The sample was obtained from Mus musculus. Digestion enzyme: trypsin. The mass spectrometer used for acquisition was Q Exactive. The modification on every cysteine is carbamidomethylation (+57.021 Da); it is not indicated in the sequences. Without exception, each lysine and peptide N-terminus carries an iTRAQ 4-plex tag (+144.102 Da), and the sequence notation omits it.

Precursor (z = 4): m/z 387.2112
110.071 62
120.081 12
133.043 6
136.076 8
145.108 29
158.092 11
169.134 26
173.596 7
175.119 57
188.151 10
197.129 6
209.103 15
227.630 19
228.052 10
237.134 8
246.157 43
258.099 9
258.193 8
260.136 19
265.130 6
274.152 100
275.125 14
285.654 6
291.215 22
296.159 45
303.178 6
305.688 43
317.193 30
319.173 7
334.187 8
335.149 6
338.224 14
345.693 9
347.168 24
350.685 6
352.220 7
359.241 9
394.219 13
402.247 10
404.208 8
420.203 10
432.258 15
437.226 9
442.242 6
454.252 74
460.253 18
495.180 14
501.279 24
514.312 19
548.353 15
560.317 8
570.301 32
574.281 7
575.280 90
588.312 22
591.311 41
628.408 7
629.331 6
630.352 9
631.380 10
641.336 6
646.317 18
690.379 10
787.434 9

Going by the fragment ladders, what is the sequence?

The neutral mass is 1544.816 Da for the 4+ precursor at m/z 387.2112.

Start at 19.018 (water plus a proton) and follow the y series from the C-terminus:
y1 175.119: +156.101 = R
y2 246.157: +71.038 = A
y3 317.193: +71.036 = A
y4 454.252: +137.059 = H
y5 591.311: +137.059 = H
y6 690.379: +99.068 = V
y7 787.434: +97.055 = P
From the final y ion to the full peptide (MH+): 758.39 = an unresolved gap

b ions: N-terminus first, starting mass one proton (1.007):
b1 260.136: +259.129 = D with the terminal +144.10
b2 347.168: +87.032 = S
b3 460.253: +113.085 = L/I
b4 575.280: +115.027 = D
b5 646.317: +71.037 = A

From b 646.317, y 787.434 and the neutral mass: 113.08 = L/I

Spectrum assigned to DSLDALPVHHAAR (calc. 1544.818 Da). The steps do not tell L from I, so the letters chosen there are not shown by the ladders.

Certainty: 0.99
What each peak is: [(575.280, "b4"), (454.252, "y4"), (110.071, "imm(H)"), (175.119, "y1"), (296.159, "y5++"), (246.157, "y2"), (591.311, "y5"), (317.193, "y3"), (145.108, "tag ion"), (169.134, "internal-PV-CO"), (347.168, "b2"), (260.136, "b1"), (227.630, "y4++"), (646.317, "b5"), (460.253, "b3"), (432.258, "a3"), (209.103, "internal-HA"), (275.125, "internal-HH"), (394.219, "y7++"), (158.092, "y1-NH3"), (690.379, "y6"), (345.693, "y6++"), (437.226, "y4-NH3"), (787.434, "y7"), (237.134, "internal-VH"), (334.187, "internal-PVH"), (574.281, "y5-NH3"), (319.173, "a2"), (197.129, "internal-PV"), (442.242, "b3-H2O")]